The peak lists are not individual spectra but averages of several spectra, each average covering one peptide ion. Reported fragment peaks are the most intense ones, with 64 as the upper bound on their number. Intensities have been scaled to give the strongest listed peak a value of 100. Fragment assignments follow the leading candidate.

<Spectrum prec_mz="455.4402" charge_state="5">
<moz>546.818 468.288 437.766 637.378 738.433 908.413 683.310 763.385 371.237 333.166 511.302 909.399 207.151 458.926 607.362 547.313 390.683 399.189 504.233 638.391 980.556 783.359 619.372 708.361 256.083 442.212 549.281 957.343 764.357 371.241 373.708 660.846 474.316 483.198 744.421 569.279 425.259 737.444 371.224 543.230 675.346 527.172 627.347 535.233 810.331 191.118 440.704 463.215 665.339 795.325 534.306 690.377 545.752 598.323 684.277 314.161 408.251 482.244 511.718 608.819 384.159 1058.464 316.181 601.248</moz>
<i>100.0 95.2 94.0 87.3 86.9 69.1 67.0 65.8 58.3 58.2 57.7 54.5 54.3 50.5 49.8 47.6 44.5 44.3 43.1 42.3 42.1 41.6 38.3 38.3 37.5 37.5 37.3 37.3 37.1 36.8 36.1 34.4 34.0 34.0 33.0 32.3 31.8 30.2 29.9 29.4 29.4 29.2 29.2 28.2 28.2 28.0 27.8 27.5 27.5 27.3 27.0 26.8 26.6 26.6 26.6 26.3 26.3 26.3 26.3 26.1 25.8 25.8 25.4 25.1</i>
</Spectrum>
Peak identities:
371.241,y3
468.288,y4
437.766,y7²⁺
511.302,y8²⁺
546.818,y9²⁺
665.339,b6
333.166,b6²⁺
390.683,b7²⁺
908.413,b8
607.362,y5-NH3
744.421,y6-NH3
547.313,y9²⁺+i
Possible peptides:
#1 PDQRPADQC[Carbamidomethyl]LAFLHRPPVR (90%)
Formula: C99H157N33O27S
Share of listed intensity explained: 27%
Residues whose order the peaks leave open: P1-A6, C9-L10, L13-R15, P17-R19

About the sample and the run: Material from Zea mays was analysed. The experiment used CID for fragmentation.